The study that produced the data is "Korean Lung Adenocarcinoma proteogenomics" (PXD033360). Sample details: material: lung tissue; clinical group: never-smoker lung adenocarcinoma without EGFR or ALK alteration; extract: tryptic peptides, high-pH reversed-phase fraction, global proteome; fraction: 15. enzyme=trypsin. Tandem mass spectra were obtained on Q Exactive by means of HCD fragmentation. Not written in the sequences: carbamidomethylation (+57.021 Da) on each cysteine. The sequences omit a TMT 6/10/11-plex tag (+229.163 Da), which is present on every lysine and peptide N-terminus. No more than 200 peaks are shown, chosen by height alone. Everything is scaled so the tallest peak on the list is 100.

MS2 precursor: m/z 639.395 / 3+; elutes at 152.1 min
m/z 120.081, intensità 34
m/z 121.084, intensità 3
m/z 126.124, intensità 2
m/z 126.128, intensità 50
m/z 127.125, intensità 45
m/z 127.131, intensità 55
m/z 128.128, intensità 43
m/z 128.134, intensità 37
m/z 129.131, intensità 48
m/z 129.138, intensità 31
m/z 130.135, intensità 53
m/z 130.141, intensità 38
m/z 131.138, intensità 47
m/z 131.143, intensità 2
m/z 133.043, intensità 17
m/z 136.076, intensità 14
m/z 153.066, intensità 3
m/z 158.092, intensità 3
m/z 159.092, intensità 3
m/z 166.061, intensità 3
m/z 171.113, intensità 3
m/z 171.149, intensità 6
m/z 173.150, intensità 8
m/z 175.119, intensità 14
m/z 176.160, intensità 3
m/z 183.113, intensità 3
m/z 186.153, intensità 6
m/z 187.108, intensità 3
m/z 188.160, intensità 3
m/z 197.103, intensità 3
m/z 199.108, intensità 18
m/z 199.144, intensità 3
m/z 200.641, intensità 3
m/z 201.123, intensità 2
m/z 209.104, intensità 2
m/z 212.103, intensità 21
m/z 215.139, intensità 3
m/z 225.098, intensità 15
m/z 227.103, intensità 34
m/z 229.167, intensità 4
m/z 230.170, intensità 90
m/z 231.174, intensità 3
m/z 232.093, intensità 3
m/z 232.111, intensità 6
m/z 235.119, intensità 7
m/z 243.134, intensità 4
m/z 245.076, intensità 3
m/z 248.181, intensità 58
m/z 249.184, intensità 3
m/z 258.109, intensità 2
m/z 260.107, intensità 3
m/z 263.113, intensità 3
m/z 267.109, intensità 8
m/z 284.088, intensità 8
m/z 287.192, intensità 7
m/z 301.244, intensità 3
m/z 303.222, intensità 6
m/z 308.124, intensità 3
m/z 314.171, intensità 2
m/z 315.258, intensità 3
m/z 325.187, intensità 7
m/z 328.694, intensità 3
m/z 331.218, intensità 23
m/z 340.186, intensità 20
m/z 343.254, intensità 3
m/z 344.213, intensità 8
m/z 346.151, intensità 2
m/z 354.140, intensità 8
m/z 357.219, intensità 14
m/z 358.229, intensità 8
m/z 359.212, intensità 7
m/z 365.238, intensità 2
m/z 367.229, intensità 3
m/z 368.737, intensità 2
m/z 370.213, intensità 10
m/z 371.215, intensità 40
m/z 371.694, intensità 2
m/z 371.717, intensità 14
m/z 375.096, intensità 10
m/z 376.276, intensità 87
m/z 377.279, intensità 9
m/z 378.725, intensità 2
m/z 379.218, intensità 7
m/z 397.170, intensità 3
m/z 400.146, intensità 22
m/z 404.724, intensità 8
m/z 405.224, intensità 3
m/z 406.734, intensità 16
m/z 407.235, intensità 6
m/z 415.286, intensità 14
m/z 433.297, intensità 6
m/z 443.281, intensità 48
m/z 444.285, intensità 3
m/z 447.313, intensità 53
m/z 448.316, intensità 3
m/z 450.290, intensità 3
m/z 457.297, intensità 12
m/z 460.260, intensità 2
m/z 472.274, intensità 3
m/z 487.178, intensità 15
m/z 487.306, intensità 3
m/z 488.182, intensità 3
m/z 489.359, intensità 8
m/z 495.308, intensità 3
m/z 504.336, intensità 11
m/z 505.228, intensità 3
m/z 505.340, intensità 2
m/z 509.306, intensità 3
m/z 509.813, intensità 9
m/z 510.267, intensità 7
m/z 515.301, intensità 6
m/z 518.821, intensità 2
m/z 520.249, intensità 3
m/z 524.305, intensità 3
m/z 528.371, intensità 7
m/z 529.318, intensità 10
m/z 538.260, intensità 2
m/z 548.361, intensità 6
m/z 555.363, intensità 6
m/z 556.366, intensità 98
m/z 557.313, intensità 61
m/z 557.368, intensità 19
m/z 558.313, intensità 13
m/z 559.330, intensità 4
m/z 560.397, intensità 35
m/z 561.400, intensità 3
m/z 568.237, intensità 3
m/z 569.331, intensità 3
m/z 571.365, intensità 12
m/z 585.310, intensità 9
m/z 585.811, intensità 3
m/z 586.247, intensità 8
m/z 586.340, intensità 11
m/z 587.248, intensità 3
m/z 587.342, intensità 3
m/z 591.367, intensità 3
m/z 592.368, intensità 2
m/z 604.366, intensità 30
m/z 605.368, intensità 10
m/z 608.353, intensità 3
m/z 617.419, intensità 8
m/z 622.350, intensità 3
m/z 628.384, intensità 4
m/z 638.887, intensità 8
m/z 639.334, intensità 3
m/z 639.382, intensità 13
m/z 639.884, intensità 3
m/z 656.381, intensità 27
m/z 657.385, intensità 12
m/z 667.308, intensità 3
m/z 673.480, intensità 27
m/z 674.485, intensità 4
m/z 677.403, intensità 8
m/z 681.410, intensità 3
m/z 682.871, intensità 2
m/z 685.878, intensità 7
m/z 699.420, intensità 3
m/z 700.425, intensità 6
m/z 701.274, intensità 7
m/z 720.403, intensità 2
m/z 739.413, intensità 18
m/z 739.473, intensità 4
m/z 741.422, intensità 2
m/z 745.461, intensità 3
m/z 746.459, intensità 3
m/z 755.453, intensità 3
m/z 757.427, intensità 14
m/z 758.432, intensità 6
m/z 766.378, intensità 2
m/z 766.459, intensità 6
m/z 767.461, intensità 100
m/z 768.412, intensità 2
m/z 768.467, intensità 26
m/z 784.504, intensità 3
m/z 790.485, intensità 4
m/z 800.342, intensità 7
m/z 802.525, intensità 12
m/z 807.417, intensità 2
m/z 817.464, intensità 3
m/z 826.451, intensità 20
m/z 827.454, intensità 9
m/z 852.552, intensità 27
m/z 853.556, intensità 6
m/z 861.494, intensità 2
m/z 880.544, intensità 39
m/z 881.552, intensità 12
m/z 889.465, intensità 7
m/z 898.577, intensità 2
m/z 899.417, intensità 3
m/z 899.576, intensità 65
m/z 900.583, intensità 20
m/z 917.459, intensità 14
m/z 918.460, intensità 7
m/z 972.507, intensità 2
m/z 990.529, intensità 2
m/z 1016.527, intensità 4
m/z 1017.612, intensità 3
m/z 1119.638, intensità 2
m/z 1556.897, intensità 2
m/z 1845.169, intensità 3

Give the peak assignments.
376.276: y1, 447.313: y2, 560.397: y3, 673.480: y4, 802.525: y5, 899.576: y6, 450.290: y6^2, 518.821: y7^2, 287.192: b1, 344.213: b2, 443.281: b3, 556.366: b4, 767.461: b6, 880.544: b7, 1017.612: b8, 509.306: b8^2, 622.350: b10^2, 509.813: y7-18^2, 415.286: a3, 528.371: a4, 852.552: a7, 325.187: internal LPN, 340.186: internal PEL, 524.305: internal PELLA, 230.170: whole tag, 126.124: tag reporter, 126.128: tag reporter, 127.125: tag reporter, 127.131: tag reporter, 128.128: tag reporter, 128.134: tag reporter, 129.131: tag reporter, 129.138: tag reporter, 130.135: tag reporter, 130.141: tag reporter, 131.138: tag reporter, 131.143: tag reporter, 231.174: whole tag+i, 377.279: y1+i, 444.285: b3+i, 448.316: y2+i, 557.368: b4+i, 561.400: y3+i, 674.485: y4+i, 768.467: b6+i, 853.556: a7+i, 881.552: b7+i, 900.583: y6+i

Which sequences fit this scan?
GGVLPNIHPELLAK
Estimated confidence: 0.99

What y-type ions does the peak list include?
y1, y2, y3, y4, y5, y6 and y7.